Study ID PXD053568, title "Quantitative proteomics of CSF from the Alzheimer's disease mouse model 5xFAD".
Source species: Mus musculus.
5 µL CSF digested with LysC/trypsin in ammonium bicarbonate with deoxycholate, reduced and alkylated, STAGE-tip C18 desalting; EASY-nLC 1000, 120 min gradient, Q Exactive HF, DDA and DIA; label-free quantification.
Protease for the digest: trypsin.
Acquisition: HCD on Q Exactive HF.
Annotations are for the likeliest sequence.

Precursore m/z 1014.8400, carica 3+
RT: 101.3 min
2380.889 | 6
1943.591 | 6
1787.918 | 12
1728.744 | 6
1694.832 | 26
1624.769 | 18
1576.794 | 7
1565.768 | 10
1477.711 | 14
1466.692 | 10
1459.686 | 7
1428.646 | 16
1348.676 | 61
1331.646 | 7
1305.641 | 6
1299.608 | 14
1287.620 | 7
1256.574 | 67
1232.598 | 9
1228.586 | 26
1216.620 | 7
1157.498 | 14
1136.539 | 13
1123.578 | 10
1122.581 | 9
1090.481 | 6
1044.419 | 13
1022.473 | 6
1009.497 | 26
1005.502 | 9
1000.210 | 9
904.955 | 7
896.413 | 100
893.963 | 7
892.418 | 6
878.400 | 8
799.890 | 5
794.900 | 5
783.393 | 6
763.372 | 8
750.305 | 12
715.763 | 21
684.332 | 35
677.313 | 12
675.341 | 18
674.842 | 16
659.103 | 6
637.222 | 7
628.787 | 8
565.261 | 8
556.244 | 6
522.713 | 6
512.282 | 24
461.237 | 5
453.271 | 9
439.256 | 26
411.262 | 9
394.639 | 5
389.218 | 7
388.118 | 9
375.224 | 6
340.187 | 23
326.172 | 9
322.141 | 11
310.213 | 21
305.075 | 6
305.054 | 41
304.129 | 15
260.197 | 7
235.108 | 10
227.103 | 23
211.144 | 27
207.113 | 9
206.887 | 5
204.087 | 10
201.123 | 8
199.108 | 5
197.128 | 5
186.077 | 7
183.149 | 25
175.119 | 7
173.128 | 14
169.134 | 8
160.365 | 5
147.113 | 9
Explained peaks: -
Leading candidate: unassigned